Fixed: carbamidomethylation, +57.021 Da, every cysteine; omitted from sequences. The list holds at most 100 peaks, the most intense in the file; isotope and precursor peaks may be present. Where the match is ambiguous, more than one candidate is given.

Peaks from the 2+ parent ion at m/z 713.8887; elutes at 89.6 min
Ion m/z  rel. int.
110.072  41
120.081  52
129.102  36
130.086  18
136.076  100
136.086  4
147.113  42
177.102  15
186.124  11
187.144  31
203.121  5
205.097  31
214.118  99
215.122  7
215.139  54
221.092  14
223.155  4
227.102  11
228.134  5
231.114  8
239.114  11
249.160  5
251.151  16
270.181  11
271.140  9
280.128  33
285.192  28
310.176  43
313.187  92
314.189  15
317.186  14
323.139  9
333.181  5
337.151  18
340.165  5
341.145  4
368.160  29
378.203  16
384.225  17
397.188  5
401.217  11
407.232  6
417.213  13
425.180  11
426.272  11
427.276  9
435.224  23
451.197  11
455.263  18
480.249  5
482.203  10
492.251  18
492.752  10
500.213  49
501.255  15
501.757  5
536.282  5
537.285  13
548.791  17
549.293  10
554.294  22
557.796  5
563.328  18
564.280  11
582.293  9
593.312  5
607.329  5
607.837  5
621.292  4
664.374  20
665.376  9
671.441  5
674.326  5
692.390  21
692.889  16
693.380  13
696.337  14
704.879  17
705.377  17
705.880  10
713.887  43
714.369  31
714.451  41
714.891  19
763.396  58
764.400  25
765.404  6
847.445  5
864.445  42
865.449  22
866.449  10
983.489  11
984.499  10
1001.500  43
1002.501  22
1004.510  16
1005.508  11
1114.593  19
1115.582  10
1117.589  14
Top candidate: (carb)-GLVLHTPENLYK, probability 0.85; else anything else, probability 0.15
Monoisotopic mass: 1425.7616 Da
Error: +0.9 ppm
Intensity explained: 58%
Backbone bonds with an ion: 8 of 11
Measured neutral mass: 1425.763 Da
Fragment annotation: 147.113 (y1), 310.176 (y2), 763.396 (y6), 864.445 (y7), 1001.500 (y8), 501.255 (y8++), 1114.593 (y9), 557.796 (y9++), 607.329 (y10++), 214.118 (b2), 313.187 (b3), 426.272 (b4), 563.328 (b5), 664.374 (b6), 1004.510 (b9), 1117.589 (b10), 129.102 (y1-H2O), 130.086 (y1-NH3), 983.489 (y8-H2O), 492.251 (y8-H2O++), 548.791 (y9-H2O++), 186.124 (a2), 285.192 (a3), 704.879 (precursor-H2O++), 705.377 (precursor-NH3++), 713.887 (precursor++), 223.155 (internal LH-CO), 227.102 (internal PE), 228.134 (internal NL), 239.114 (internal HT), 251.151 (internal LH), 341.145 (internal PEN), 110.072 (immonium H), 136.076 (immonium Y), 215.122 (b2 M+1), 314.189 (b3 M+1), 492.752 (y8-H2O++ M+1), 501.757 (y8++ M+1), 549.293 (y9-H2O++ M+1), 607.837 (y10++ M+1), 665.376 (b6 M+1), 705.880 (precursor-NH3++ M+1), 764.400 (y6 M+1), 765.404 (y6 M+2), 865.449 (y7 M+1), 866.449 (y7 M+2), 984.499 (y8-H2O M+1), 1002.501 (y8 M+1), 1005.508 (b9 M+1)

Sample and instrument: Sample: Nematostella vectensis. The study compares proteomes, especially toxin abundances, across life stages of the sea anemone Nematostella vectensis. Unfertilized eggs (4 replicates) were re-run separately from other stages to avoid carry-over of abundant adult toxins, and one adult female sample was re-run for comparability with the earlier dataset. The protease here was trypsin. Acquisition: HCD on Q Exactive.